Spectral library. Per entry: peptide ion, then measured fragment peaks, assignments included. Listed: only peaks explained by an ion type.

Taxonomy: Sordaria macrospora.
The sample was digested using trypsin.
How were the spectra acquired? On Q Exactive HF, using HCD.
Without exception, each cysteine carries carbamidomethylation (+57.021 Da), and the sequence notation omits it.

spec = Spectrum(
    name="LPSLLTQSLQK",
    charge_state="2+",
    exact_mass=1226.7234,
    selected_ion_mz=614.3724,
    msms=[(1017.588, 74, "y(9)"), (930.554, 24, "y(8)"), (817.482, 76, "y(7)"), (704.398, 85, "y(6)"), (603.340, 14, "y(5)"), (475.289, 16, "y(4)"), (411.260, 17, "b(4)"), (383.268, 21, "a(4)"), (298.176, 61, "b(3)"), (280.167, 49, "b(3)-H2O"), (270.184, 10, "a(3)"), (211.145, 19, "b(2)"), (201.123, 18, "int SL"), (185.093, 66, "int PS"), (183.150, 60, "a(2)"), (173.129, 16, "int SL-CO"), (157.097, 16, "int PS-CO"), (147.113, 15, "y(1)"), (129.103, 17, "y(1)-H2O"), (101.072, 17, "Q immonium"), (86.097, 100, "L/I immonium")]
)
Est. probability: 0.99

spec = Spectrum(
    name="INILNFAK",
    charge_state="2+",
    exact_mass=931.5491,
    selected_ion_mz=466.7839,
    msms=[(592.344, 16, "y(5)"), (479.263, 12, "y(4)"), (375.206, 3, "int LNF"), (365.219, 4, "y(3)"), (341.218, 6, "b(3)"), (228.135, 31, "b(2)"), (218.150, 6, "y(2)"), (200.140, 16, "a(2)"), (147.113, 6, "y(1)"), (130.086, 3, "y(1)-NH3"), (129.102, 3, "y(1)-H2O"), (86.097, 100, "L/I immonium")]
)
Est. probability: 0.99

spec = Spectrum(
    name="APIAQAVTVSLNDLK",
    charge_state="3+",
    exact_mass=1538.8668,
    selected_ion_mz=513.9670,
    msms=[(889.498, 35, "y(8)"), (788.449, 28, "y(7)"), (734.419, 19, "b(8)-H2O"), (689.384, 100, "y(6)"), (651.388, 8, "b(7)"), (623.388, 4, "a(7)"), (602.351, 25, "y(5)"), (552.315, 59, "b(6)"), (524.316, 19, "a(6)"), (489.270, 35, "y(4)"), (481.277, 50, "b(5)"), (472.242, 6, "y(4)-NH3"), (471.256, 5, "y(4)-H2O"), (464.246, 6, "b(5)-NH3"), (430.193, 29, "int SLND"), (410.242, 24, "int PIAQ"), (375.223, 19, "y(3)"), (357.214, 4, "y(3)-H2O"), (353.219, 17, "b(4)"), (343.162, 31, "int LND"), (325.225, 7, "a(4)"), (315.165, 5, "int SLN"), (282.180, 32, "b(3)"), (271.140, 22, "int AQA"), (260.197, 54, "y(2)"), (230.078, 15, "int ND"), (211.144, 20, "int PI"), (201.123, 44, "int VT"), (200.103, 19, "int AQ"), (183.150, 28, "int PI-CO"), (183.112, 5, "int VT-H2O"), (173.129, 82, "int VT-CO"), (171.113, 13, "int AV"), (169.097, 20, "b(2)"), (147.113, 32, "y(1)"), (143.118, 8, "int AV-CO"), (141.102, 20, "a(2)"), (130.086, 14, "y(1)-NH3"), (129.103, 36, "y(1)-H2O")]
)
Est. probability: 0.99

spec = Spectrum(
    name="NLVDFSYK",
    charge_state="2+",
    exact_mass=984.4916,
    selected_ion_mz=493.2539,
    msms=[(758.378, 19, "y(6)"), (659.309, 18, "y(5)"), (641.299, 3, "y(5)-H2O"), (544.276, 20, "y(4)"), (526.270, 3, "y(4)-H2O"), (397.211, 18, "y(3)"), (362.172, 3, "int VDF"), (350.135, 5, "int DFS"), (332.124, 5, "int DFS-H2O"), (310.176, 25, "y(2)"), (263.104, 3, "int DF"), (235.109, 3, "int FS"), (228.135, 16, "b(2)"), (200.140, 100, "a(2)"), (147.113, 15, "y(1)"), (136.076, 22, "Y immonium"), (130.086, 4, "y(1)-NH3"), (129.103, 12, "y(1)-H2O"), (120.081, 17, "F immonium"), (88.040, 12, "D immonium"), (87.056, 5, "a(1)"), (86.097, 55, "L/I immonium"), (84.082, 12, "K-NH3 immonium"), (72.082, 28, "V immonium")]
)
Est. probability: 0.99

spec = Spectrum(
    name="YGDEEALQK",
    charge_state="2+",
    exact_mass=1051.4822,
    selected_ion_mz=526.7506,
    msms=[(889.431, 11, "y(8)"), (832.399, 3, "y(7)"), (717.372, 2, "y(6)"), (588.332, 5, "y(5)"), (459.292, 5, "y(4)"), (445.156, 1, "int DEEA"), (388.257, 6, "y(3)"), (374.119, 1, "int DEE"), (336.119, 3, "b(3)"), (330.132, 2, "int EEA"), (312.117, 1, "int EEA-H2O"), (302.098, 1, "int GDE"), (275.173, 7, "y(2)"), (258.145, 7, "y(2)-NH3"), (257.161, 5, "y(2)-H2O"), (245.077, 4, "int DE"), (242.150, 2, "int LQ"), (221.092, 6, "b(2)"), (193.098, 8, "a(2)"), (173.055, 2, "int GD"), (147.113, 7, "y(1)"), (136.076, 100, "Y immonium"), (130.087, 4, "y(1)-NH3"), (129.103, 8, "y(1)-H2O"), (102.056, 1, "E immonium"), (101.071, 1, "Q immonium"), (86.097, 11, "L/I immonium"), (84.081, 5, "K-NH3 immonium"), (84.045, 1, "E-H2O immonium")]
)
Est. probability: 0.99